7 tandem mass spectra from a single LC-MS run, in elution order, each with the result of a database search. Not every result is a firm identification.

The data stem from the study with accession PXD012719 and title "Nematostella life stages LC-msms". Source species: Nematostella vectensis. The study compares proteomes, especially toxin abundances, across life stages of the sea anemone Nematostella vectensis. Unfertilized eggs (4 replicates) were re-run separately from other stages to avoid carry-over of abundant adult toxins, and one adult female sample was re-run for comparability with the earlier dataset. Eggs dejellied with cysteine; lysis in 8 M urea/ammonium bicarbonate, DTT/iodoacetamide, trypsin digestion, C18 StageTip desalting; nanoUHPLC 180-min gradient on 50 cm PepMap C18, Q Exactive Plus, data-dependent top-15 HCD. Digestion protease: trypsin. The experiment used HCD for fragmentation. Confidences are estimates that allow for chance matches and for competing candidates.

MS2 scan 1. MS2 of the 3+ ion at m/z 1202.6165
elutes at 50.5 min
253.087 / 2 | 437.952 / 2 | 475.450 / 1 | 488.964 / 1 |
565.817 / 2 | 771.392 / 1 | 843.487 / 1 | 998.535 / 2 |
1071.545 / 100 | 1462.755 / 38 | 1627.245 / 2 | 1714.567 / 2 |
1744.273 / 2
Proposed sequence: no confident match

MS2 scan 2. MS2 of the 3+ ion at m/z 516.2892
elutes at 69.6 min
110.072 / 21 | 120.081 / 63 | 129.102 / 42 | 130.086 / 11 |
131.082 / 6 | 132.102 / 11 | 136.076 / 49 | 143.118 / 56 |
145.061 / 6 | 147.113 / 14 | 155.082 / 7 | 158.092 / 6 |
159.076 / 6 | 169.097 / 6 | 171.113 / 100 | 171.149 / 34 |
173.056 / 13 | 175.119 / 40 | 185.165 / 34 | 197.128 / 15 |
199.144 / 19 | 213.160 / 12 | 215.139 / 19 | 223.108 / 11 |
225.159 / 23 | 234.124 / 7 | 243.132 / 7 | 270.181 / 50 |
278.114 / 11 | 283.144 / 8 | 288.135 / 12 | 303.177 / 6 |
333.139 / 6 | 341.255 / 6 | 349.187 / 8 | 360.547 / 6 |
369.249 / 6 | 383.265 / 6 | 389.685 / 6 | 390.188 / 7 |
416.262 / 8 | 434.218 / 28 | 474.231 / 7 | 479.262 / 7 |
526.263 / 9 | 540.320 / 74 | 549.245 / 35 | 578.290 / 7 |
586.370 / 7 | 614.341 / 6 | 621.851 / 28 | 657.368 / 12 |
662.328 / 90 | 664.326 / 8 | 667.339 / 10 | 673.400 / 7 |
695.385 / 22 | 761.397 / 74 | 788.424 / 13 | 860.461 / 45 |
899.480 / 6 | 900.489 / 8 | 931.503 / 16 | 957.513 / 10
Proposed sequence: LVYGGVGPYAIHATK with an M+1 precursor
P(correct): 60%
Runners-up: something else [40%]
Explained peaks:
* 147.11 = y1
* 900.49 = y8
* 957.51 = y9
* 479.26 = y9 2+
* 667.34 = y13 2+
* 213.16 = b2
* 129.10 = y1-H2O
* 130.09 = y1-NH3
* 185.17 = a2
* 110.07 = immonium H
* 136.08 = immonium Y

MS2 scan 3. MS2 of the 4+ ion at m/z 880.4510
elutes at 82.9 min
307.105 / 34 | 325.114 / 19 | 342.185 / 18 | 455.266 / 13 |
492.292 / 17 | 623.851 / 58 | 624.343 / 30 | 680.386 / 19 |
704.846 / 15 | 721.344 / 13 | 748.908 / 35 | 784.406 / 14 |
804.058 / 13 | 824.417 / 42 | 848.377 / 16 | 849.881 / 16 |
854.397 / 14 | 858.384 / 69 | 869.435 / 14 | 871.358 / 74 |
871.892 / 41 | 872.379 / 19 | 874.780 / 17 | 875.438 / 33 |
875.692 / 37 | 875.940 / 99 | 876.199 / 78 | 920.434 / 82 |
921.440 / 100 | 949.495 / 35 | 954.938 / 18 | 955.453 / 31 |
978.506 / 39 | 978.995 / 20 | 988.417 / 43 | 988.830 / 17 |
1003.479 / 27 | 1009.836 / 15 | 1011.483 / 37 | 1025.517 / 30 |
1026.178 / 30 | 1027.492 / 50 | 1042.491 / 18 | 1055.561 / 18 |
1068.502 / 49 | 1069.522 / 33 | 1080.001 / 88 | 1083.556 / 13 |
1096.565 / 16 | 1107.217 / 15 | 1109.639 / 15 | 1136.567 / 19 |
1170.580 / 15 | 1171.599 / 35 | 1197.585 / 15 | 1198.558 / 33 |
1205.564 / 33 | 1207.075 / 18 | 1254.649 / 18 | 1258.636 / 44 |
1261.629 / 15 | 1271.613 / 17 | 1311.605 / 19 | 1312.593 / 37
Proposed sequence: KANLQNVEVIHIHIEGNAEHTKEEYEGIFR with an M+1 precursor
P(correct): 90%
Modified residues: none
Explained peaks:
* 492.29 = y4
* 784.41 = y6
* 1042.49 = y8
* 1170.58 = y9
* 1271.61 = y10
* 704.85 = y11 2+
* 954.94 = y16 2+
* 1011.48 = y17 2+
* 1080.00 = y18 2+
* 1136.57 = y19 2+
* 1261.63 = y21 2+
* 1109.64 = b10
* 623.85 = b11 2+
* 680.39 = b12 2+
* 748.91 = b13 2+
* 1055.56 = b19 2+
* 875.69 = precursor-H2O 4+
* 875.94 = precursor-NH3 4+
* 876.20 = precursor-NH3 4+ M+1

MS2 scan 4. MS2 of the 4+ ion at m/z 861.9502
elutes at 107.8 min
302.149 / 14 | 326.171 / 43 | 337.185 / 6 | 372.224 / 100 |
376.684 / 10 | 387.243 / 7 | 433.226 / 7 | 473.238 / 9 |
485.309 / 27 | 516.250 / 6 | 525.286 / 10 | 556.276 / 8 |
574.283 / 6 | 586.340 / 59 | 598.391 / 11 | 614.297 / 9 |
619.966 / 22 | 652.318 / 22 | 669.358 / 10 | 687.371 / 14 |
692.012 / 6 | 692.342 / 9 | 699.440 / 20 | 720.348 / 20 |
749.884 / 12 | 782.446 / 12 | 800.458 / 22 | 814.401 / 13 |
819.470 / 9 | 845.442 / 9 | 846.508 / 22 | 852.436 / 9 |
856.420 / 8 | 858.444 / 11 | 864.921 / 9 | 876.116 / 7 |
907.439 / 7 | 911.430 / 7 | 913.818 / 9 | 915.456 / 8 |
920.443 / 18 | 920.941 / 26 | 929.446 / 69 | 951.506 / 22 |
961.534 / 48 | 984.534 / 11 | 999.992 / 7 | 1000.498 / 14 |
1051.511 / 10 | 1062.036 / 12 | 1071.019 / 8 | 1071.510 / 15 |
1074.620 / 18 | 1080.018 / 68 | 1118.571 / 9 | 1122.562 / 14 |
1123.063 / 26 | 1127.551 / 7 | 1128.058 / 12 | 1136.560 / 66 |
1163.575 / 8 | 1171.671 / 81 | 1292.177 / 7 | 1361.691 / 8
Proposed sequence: YPIHTGLQHSNIHETEPFGLPLDFTLLPQK with an M+2 precursor
P(correct): 99%
Modified residues: none
Explained peaks:
* 372.22 = y3
* 485.31 = y4
* 598.39 = y5
* 699.44 = y6
* 846.51 = y7
* 961.53 = y8
* 1074.62 = y9
* 1171.67 = y10
* 586.34 = y10 2+
* 1361.69 = b12
* 749.88 = b13 2+
* 814.40 = b14 2+
* 864.92 = b15 2+
* 929.45 = b16 2+
* 619.97 = b16 3+
* 652.32 = b17 3+
* 1051.51 = b18 2+
* 1080.02 = b19 2+
* 720.35 = b19 3+
* 1136.56 = b20 2+
* 915.46 = b24 3+
* 856.42 = b15-NH3 2+
* 920.44 = b16-H2O 2+
* 920.94 = b16-NH3 2+
* 1071.02 = b19-H2O 2+
* 1071.51 = b19-NH3 2+
* 1127.55 = b20-H2O 2+
* 302.15 = PFG internal
* 326.17 = PLD internal
* 473.24 = PLDF internal
* 574.28 = PLDFT internal
* 687.37 = PLDFTL internal
* 1128.06 = b20-H2O 2+ M+1

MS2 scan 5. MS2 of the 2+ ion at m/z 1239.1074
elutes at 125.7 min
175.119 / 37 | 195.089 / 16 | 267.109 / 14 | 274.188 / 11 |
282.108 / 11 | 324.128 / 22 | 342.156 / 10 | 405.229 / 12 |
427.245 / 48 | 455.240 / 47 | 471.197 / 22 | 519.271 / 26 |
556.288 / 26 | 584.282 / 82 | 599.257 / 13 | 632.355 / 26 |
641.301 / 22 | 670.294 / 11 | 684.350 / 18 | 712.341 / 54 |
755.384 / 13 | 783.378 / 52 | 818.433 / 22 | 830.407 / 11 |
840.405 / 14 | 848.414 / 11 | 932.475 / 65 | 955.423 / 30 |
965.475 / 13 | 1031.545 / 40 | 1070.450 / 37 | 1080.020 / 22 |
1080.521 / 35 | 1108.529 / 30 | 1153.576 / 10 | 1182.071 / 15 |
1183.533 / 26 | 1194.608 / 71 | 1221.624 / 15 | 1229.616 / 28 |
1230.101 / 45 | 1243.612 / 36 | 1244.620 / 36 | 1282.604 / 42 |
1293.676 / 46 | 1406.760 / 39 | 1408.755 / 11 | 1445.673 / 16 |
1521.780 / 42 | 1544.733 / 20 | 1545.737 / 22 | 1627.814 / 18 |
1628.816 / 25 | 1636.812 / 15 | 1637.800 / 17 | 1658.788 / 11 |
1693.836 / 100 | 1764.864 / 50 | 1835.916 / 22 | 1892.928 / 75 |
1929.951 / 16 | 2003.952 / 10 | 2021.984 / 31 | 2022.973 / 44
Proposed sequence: IFGHEGAAGDDIVYVNWLNMVR with an M+1 precursor
P(correct): 99%
Modified residues: none
Explained peaks:
* 175.12 = y1
* 274.19 = y2
* 405.23 = y3
* 519.27 = y4
* 632.36 = y5
* 818.43 = y6
* 932.48 = y7
* 1031.55 = y8
* 1194.61 = y9
* 1293.68 = y10
* 1406.76 = y11
* 1521.78 = y12
* 1636.81 = y13
* 1693.84 = y14
* 1764.86 = y15
* 1835.92 = y16
* 1892.93 = y17
* 2021.98 = y18
* 1080.02 = y19 2+
* 1108.53 = y20 2+
* 1182.07 = y21 2+
* 455.24 = b4
* 584.28 = b5
* 641.30 = b6
* 712.34 = b7
* 783.38 = b8
* 840.41 = b9
* 955.42 = b10
* 1070.45 = b11
* 1183.53 = b12
* 1282.60 = b13
* 1445.67 = b14
* 1544.73 = b15
* 1658.79 = b16
* 2003.95 = y18-H2O
* 427.25 = a4
* 556.29 = a5
* 684.35 = a7
* 755.38 = a8
* 1230.10 = precursor-NH3 2+
* 195.09 = GH internal
* 267.11 = HE internal
* 324.13 = GHE internal
* 342.16 = FGH internal
* 471.20 = FGHE internal
* 1080.52 = y19 2+ M+1
* 1545.74 = b15 M+1
* 2022.97 = y18 M+1

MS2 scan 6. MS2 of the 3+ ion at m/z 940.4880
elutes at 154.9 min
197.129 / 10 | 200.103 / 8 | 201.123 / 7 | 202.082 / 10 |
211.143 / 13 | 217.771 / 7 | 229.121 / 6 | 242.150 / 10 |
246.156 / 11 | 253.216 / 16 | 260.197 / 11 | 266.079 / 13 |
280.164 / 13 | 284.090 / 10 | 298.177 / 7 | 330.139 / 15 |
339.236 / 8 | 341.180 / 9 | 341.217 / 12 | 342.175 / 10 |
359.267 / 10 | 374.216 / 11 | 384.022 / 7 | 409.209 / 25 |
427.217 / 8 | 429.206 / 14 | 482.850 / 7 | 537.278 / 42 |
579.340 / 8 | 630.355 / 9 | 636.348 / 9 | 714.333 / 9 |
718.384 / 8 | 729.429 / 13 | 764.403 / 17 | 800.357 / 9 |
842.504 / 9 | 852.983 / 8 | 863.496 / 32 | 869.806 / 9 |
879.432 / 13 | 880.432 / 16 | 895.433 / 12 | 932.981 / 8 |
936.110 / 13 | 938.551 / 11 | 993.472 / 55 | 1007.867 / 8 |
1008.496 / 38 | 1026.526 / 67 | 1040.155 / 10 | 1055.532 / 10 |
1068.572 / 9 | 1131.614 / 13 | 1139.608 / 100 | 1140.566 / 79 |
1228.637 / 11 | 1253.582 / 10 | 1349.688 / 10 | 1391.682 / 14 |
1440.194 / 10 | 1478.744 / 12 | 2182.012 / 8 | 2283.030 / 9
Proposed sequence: DAFLEHSIILPLSELFNDQVYQAR with an M+1 precursor
P(correct): 90%
Modified residues: none
Explained peaks:
* 246.16 = y2
* 374.22 = y3
* 537.28 = y4
* 636.35 = y5
* 764.40 = y6
* 879.43 = y7
* 993.47 = y8
* 800.36 = b7
* 1026.53 = b9
* 1139.61 = b10
* 895.43 = b8-H2O
* 200.10 = QA internal
* 201.12 = SI internal
* 211.14 = LP internal
* 280.16 = PLS-H2O internal
* 298.18 = PLS internal
* 427.22 = PLSE internal
* 880.43 = y7 M+1

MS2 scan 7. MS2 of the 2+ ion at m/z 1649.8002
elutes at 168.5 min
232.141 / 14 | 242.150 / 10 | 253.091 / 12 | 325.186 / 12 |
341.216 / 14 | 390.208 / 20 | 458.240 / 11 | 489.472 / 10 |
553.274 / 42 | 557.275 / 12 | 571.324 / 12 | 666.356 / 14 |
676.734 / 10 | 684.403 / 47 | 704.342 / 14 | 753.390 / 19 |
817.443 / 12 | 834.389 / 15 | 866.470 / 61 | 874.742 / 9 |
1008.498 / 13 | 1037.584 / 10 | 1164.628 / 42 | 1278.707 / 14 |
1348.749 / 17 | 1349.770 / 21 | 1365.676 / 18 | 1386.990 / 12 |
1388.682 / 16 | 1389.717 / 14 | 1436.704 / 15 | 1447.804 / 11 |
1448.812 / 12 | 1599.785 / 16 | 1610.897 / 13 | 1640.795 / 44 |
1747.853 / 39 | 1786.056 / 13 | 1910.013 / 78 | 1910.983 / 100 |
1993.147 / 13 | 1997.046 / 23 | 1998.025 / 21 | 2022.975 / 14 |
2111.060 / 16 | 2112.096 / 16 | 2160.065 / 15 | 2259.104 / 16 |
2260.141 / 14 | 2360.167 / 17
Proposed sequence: LNIAMSFFVDHLYFYATSYTNDILGPER with an M+1 precursor
P(correct): 90%
Modified residues: none
Explained peaks:
* 458.24 = y4
* 571.32 = y5
* 684.40 = y6
* 1365.68 = y12
* 1436.70 = y13
* 1599.79 = y14
* 2022.98 = y17
* 2160.07 = y18
* 341.22 = b3
* 1388.68 = b12
* 1008.50 = b17-H2O 2+
* 1640.80 = precursor-NH3 2+